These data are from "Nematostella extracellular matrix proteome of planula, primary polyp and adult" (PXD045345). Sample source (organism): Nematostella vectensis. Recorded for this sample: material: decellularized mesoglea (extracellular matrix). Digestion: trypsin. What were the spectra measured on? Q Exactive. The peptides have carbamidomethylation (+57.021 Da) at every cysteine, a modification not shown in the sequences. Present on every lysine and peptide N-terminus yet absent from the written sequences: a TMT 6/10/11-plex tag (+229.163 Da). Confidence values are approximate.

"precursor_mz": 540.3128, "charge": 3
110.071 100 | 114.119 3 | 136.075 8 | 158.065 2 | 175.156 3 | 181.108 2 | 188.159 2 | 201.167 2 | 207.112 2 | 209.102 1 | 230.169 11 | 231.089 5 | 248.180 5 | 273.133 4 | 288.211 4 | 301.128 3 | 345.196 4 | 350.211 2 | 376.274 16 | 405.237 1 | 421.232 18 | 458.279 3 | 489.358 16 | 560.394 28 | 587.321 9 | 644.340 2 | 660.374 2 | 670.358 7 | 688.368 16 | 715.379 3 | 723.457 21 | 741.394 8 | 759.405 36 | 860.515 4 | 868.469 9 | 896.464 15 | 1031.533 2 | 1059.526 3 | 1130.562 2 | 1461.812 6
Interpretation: DLETAHYALK, probability 99%
Calculated monoisotopic mass: 1617.9132 Da; Mass error: +2.1 ppm; Explained intensity: 85%; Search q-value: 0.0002; Protein: Dolichyl-diphosphooligosaccharide--protein glycosyltransferase subunit 2 (NEMVEDRAFT_v1g245416, A7SI16); Species: Nematostella vectensis; Stretches of unproven order: none
Explained peaks:
- y1, 376.27
- y2, 489.36
- y3, 560.39
- y4, 723.46
- y5, 860.52
- b1, 345.20
- b2, 458.28
- b3, 587.32
- b4, 688.37
- b5, 759.41
- b6, 896.46
- b7, 1059.53
- b8, 1130.56
- b4-H2O, 670.36
- b5-H2O, 741.39
- a4, 660.37
- a6, 868.47
- a7, 1031.53
- internal-AH-CO, 181.11
- internal-AH, 209.10
- internal-HY-CO, 273.13
- internal-HY, 301.13
- immonium H, 110.07
- immonium Y, 136.08
- whole tag, 230.17